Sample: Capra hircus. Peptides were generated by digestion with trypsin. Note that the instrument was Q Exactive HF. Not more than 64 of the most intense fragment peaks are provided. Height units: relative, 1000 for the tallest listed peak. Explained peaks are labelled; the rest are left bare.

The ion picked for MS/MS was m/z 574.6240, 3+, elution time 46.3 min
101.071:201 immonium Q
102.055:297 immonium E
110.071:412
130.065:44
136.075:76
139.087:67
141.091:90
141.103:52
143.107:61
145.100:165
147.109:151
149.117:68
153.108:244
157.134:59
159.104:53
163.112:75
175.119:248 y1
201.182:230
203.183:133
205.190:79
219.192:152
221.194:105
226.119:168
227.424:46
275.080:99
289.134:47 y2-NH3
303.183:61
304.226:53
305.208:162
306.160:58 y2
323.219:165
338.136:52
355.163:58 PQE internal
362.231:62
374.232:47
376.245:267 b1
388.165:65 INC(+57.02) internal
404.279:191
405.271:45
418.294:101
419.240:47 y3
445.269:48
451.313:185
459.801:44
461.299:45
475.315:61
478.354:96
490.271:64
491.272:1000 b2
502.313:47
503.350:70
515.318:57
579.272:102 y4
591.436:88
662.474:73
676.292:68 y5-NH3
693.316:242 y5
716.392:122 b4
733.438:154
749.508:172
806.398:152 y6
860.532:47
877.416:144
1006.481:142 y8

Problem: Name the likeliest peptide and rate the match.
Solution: (+304.21)-ADPQEAINC(+57.02)LMR
Probability correct: 0.99

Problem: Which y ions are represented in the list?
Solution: y1, y2, y3, y4, y5, y6 and y8.